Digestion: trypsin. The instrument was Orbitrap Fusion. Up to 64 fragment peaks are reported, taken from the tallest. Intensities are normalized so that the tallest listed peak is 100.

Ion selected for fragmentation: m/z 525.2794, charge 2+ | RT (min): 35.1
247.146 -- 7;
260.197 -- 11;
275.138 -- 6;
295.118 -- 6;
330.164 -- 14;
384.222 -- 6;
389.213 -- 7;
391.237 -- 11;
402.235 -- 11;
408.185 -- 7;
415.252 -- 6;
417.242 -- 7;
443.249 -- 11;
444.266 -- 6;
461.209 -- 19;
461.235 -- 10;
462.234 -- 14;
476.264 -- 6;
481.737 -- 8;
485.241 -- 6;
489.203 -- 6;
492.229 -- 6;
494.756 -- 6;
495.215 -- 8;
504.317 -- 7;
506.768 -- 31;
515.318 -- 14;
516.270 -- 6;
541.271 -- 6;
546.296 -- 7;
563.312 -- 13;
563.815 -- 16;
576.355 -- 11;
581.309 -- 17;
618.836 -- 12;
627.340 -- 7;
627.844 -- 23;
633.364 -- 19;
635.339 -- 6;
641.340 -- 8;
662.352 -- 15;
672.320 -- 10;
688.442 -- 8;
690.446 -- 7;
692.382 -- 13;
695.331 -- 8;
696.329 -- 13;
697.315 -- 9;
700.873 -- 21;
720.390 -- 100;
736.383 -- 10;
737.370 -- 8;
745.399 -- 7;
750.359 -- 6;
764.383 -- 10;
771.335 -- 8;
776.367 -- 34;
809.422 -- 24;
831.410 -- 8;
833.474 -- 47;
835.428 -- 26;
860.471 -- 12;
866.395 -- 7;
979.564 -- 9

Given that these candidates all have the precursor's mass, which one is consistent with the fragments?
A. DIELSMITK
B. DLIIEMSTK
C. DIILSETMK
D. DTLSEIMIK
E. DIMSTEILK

D = DTLSEIMIK.

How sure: confident
Assigned peaks: 260.197 -> y2 | 330.164 -> b3 | 391.237 -> y3 | 417.242 -> y7++ | 443.249 -> int LSEI | 504.317 -> y4 | 516.270 -> prec-H2O++ | 633.364 -> y5 | 720.390 -> y6 | 833.474 -> y7